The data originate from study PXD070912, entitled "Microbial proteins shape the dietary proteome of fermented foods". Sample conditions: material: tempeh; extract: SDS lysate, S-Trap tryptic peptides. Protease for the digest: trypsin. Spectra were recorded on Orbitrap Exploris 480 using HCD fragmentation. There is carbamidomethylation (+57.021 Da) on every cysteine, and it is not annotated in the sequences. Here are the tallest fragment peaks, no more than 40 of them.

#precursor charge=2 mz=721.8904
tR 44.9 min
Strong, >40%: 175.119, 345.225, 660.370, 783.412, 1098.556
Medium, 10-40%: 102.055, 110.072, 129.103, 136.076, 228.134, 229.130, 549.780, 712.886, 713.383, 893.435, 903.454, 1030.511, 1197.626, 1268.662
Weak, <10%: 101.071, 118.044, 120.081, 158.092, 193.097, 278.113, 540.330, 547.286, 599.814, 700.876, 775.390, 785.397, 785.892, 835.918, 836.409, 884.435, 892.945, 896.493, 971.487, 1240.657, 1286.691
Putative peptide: AGVVGRQDISDVAR (almost certain, 99%)
Precursor mass error: +1.7 ppm; Bonds covered: 8 of 13; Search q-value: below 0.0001; Neutral mass: 1441.766 Da
Fragment ions: 175.119 -> y1+ | 345.225 -> y3+ | 547.286 -> y5+ | 660.370 -> y6+ | 775.390 -> y7+ | 903.454 -> y8+ | 228.134 -> b3+ | 540.330 -> b6+ | 783.412 -> b8+ | 896.493 -> b9+ | 1098.556 -> b11+ | 549.780 -> b11++ | 1197.626 -> b12+ | 1268.662 -> b13+ | 158.092 -> y1-NH3+ | 229.130 -> y2-NH3+ | 599.814 -> y11-NH3++ | 101.071 -> a2+ | 712.886 -> parent-H2O++ | 713.383 -> parent-NH3++